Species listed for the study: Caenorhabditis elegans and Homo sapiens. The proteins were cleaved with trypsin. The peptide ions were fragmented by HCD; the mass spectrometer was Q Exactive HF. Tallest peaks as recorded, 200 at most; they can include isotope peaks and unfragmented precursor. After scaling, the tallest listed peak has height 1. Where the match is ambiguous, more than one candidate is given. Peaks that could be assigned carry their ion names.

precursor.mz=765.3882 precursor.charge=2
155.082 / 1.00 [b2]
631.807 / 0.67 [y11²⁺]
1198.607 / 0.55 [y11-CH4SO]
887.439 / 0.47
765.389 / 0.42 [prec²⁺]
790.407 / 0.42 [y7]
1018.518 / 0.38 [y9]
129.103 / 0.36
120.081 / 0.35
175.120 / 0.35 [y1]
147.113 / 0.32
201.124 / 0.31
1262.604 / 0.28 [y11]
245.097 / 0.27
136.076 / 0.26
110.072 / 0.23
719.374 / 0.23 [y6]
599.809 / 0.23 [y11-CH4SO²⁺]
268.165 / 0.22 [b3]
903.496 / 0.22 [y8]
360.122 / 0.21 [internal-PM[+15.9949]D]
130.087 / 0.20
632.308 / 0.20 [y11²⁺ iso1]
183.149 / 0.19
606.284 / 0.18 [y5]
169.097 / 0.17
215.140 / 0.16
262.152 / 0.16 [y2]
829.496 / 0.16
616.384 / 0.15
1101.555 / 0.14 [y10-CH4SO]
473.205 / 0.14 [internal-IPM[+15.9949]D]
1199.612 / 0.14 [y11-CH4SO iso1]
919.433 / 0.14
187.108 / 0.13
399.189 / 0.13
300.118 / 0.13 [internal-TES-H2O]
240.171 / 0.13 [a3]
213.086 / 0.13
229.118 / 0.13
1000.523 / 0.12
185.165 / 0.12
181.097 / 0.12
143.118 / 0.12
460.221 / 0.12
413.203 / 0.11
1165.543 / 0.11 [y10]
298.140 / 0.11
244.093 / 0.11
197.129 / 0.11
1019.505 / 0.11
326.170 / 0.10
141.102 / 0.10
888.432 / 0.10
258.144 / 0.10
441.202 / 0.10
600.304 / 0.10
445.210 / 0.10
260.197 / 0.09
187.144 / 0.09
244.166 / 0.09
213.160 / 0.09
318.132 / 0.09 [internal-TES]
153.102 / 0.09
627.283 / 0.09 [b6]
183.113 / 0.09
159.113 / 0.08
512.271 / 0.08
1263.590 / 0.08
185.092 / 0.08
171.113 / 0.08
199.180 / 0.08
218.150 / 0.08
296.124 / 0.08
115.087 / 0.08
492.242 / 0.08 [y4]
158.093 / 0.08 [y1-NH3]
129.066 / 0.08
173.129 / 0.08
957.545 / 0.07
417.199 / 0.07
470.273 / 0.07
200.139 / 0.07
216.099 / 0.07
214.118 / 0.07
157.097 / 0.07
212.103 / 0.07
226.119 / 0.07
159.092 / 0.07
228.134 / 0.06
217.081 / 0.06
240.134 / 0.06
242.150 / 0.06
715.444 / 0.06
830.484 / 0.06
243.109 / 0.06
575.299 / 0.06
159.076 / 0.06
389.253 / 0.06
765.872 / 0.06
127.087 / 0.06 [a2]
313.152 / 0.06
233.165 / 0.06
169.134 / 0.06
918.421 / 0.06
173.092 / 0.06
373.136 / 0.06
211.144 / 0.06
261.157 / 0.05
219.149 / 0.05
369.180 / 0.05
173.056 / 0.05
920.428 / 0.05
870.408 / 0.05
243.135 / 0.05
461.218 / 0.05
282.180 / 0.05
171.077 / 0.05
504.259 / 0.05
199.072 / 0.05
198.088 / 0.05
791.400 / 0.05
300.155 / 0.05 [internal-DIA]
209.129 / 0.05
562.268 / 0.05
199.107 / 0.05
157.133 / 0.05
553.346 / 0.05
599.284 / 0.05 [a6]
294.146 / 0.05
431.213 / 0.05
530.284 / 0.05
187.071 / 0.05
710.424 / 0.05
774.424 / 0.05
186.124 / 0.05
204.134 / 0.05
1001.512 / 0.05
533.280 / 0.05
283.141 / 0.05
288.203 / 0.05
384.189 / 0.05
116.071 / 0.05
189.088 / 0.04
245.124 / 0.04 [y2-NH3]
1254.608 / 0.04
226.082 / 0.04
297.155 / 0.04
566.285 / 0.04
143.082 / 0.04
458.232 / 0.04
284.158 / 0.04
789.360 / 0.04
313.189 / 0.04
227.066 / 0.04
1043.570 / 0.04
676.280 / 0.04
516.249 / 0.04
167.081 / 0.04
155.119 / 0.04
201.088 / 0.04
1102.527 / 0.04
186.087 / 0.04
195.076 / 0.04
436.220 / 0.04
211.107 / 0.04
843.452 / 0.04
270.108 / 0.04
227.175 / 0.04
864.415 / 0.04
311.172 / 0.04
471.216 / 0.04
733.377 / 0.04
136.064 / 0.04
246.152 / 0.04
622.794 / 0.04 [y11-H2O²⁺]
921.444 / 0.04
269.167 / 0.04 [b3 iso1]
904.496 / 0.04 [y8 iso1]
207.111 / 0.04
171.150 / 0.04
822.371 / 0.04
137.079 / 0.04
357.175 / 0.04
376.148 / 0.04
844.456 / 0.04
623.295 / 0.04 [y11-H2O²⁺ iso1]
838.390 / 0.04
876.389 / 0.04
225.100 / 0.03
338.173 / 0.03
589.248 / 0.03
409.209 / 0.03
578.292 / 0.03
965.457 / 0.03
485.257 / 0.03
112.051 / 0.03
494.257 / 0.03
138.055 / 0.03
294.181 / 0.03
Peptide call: PGIPM[+15.9949]DIALNTESR (confidence 0.95)
Mods: oxidation on M5 | Elemental formula: C64H108N18O23S | Error: +4.1 ppm | Backbone bonds with an ion: 11 of 13 | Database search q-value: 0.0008 | From protein: Hypoxia up-regulated protein 1 (CELE_T24H7.2, Q22758) | Organism: Caenorhabditis elegans